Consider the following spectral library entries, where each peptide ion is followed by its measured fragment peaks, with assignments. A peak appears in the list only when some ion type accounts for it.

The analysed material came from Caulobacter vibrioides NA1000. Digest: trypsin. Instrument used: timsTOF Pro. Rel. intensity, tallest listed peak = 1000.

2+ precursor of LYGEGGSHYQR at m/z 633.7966
1153.509 = 941 <y(10)>
1136.474 = 75 <y(10)-NH3>
990.439 = 1000 <y(9)>
973.408 = 74 <y(9)-NH3>
972.434 = 27 <y(9)-H2O>
964.425 = 116 <b(9)>
933.407 = 184 <y(8)>
804.372 = 734 <y(7)>
783.337 = 38 <b(8)-H2O>
690.342 = 111 <y(5)>
603.297 = 65 <y(4)>
568.250 = 52 <y(10)-H2O^2>
495.726 = 234 <y(9)^2>
466.240 = 167 <y(3)>
463.212 = 38 <b(4)>
458.208 = 66 <y(8)-H2O^2>
445.206 = 35 <b(4)-H2O>
435.225 = 24 <a(4)>
334.178 = 75 <b(3)>
277.150 = 43 <b(2)>
249.159 = 28 <a(2)>
Confidence: 0.99

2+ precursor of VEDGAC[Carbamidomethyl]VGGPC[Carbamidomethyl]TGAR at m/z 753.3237
1505.649 = 1000 <p>
1277.532 = 569 <y(13)>
1105.486 = 102 <y(11)>
874.416 = 181 <y(9)>
775.350 = 924 <y(8)>
731.301 = 230 <b(7)>
718.329 = 139 <y(7)>
632.236 = 163 <b(6)>
472.203 = 104 <b(5)>
444.210 = 99 <a(5)>
344.140 = 94 <b(3)>
Confidence: 0.99

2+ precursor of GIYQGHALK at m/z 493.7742
986.540 = 134 <p>
840.425 = 61 <b(8)>
816.435 = 1000 <y(7)>
727.356 = 31 <b(7)>
710.332 = 22 <b(7)-NH3>
653.373 = 254 <y(6)>
636.345 = 167 <y(6)-NH3>
525.312 = 428 <y(5)>
486.209 = 44 <int YQGH>
485.766 = 23 <p-NH3^2 M+1>
485.263 = 19 <p-NH3^2>
468.294 = 36 <y(4)>
462.239 = 64 <b(4)>
394.182 = 37 <int QGHA>
379.210 = 79 <int GHAL>
331.235 = 40 <y(3)>
292.128 = 113 <int YQ>
266.127 = 85 <int GHA>
Confidence: 0.99